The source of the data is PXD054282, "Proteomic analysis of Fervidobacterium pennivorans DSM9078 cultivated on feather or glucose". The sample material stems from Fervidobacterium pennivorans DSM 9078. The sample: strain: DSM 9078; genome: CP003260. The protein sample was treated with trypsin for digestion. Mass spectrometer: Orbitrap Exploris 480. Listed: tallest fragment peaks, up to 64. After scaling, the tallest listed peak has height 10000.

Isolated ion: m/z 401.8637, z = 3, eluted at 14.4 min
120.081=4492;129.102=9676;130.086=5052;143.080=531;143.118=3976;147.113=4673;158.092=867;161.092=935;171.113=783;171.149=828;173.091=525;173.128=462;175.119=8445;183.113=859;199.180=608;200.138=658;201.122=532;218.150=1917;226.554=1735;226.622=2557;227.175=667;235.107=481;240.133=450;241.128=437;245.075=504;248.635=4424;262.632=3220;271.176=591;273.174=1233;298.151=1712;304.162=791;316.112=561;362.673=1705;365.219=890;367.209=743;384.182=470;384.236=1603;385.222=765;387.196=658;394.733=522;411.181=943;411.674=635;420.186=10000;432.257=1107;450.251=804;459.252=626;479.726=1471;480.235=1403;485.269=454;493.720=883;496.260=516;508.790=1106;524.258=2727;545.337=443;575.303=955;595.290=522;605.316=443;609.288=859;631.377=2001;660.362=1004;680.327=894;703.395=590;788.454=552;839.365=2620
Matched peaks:
ion	m/z
b7²⁺	420.19
y1-H2O	129.10
y1-NH3	130.09
y1	147.11
imm F	120.08
b4²⁺	262.63
b4	524.26
b7	839.37
y2	218.15
b5²⁺	298.15
b6²⁺	362.67
b7-H2O²⁺	411.18
y6	680.33
y3	365.22
b8²⁺	493.72
y5	609.29
y3²⁺	183.11
y2-H2O	200.14
b3	387.20
b7-NH3²⁺	411.67
int(AED)	316.11
y2-NH3	201.12
b5	595.29
a4	496.26
int(ED)	245.08
b2-NH3	241.13
Possible peptides:
* TREHAEDFAK, firm
Molecular formula: C51H78N16O18
Calculated monoisotopic mass: 1202.5680 Da
Error: +1.1 ppm
Matched intensity: 55%
Bond coverage: 7 of 9
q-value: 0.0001
Protein match: Dehydrogenase (Ferpe_0297, H9UA95)
Protein positions: 39-48
Organism: Fervidobacterium pennivorans
Observed mass: 1202.569 Da
Order not shown by the fragments: T1-E3